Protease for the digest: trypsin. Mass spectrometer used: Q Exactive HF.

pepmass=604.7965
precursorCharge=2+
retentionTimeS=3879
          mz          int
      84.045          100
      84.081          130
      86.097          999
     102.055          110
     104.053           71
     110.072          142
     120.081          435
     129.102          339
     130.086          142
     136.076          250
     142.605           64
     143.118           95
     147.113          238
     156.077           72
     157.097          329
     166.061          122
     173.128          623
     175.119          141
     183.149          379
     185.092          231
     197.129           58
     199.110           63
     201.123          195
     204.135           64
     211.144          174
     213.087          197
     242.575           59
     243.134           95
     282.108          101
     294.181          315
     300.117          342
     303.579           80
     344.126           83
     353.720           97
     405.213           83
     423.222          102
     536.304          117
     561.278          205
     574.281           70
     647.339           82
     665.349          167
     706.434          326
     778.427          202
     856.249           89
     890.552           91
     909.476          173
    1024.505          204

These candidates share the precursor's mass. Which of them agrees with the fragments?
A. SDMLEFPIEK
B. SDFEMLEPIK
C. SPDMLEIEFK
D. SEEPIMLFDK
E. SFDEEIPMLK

Final answer: C, SPDMLEIEFK.

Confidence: confident, 99%
Matched peaks: Imm-E-H2O 84.045, Imm-K-NH3 84.081, Imm-L/I 86.097, Imm-E 102.055, Imm-M 104.053, Imm-F 120.081, y1-H2O 129.102, y1-NH3 130.086, y1 147.113, a2 157.097, b2 185.092, int(PD) 213.087, int(LE) 243.134, b3-H2O 282.108, y2 294.181, b3 300.117, int(PDM) 344.126, y3-H2O 405.213, y3 423.222, y4 536.304, y9 2+ 561.278, y5-H2O 647.339, y5 665.349, y6 778.427, y7 909.476, y8 1024.505